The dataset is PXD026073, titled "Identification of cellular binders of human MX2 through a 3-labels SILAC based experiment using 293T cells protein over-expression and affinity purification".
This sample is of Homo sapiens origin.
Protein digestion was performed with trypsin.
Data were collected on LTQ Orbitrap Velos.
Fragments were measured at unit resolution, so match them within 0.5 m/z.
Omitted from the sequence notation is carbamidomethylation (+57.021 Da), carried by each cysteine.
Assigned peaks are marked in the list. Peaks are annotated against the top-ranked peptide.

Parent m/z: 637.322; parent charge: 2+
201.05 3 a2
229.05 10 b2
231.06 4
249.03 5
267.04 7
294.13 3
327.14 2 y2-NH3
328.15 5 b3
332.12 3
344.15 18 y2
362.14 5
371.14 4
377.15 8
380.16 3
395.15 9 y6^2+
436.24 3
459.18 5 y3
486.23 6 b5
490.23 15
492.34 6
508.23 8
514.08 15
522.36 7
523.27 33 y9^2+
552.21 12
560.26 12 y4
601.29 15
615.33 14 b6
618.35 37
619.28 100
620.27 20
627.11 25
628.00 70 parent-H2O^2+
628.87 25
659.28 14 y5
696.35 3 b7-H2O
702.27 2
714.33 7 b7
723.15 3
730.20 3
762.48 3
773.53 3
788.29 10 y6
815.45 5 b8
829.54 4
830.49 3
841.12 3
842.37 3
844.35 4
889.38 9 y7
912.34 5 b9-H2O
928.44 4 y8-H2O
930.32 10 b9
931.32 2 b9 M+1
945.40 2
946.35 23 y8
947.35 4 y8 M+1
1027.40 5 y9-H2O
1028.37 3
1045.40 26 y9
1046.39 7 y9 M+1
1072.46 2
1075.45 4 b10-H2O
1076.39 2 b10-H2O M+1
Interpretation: VEVGTEVTDYR[+6.0201] [very high, 99%]
Chemical formula: C48[13C]6H86N14O21 | Calculated monoisotopic mass: 1272.6293 Da | Intensity explained: 47% | Cleavages seen: 8 of 10 | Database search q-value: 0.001 | Source protein: Acetyl-CoA carboxylase 1 (ACACA, Q13085) | Position in protein: 1410-1420 | Organism: Homo sapiens | Precursor neutral mass: 1272.629 Da